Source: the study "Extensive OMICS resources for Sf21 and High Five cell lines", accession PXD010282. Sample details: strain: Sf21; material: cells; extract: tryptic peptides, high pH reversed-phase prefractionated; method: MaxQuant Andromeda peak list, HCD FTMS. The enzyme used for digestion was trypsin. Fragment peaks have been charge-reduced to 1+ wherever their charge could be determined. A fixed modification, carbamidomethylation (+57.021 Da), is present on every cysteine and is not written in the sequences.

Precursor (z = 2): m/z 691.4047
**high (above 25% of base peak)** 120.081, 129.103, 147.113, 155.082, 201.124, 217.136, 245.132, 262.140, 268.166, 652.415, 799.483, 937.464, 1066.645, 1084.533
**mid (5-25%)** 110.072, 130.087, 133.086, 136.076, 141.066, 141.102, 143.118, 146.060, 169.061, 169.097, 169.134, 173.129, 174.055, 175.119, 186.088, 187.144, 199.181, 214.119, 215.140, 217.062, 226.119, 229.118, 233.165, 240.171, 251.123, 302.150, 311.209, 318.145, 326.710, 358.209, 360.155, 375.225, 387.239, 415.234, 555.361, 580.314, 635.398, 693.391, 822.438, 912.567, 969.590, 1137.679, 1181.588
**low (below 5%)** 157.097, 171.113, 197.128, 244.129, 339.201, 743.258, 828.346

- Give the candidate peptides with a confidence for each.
  1. LMAPGLFPPAVIR - near certain

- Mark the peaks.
  175.119: y1, 555.361: y5, 652.415: y6, 326.710: y6++, 799.483: y7, 912.567: y8, 969.590: y9, 1066.645: y10, 1137.679: y11, 245.132: b2, 217.136: a2, 226.119: internal APG, 268.166: internal PGL, 339.201: internal APGL, 415.234: internal PGLF, 120.081: Imm-F

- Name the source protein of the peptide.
  Nuclear pore complex protein Nup160 homolog (LOC118281740, A0A9R0DLG1, Spodoptera frugiperda), residues 418 to 430; number of other genes with the same peptide: 1.

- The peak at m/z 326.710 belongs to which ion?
  The ion y6++ gives the peak at m/z 326.710; it corresponds to the last 6 residues (PPAVIR), charge 2+.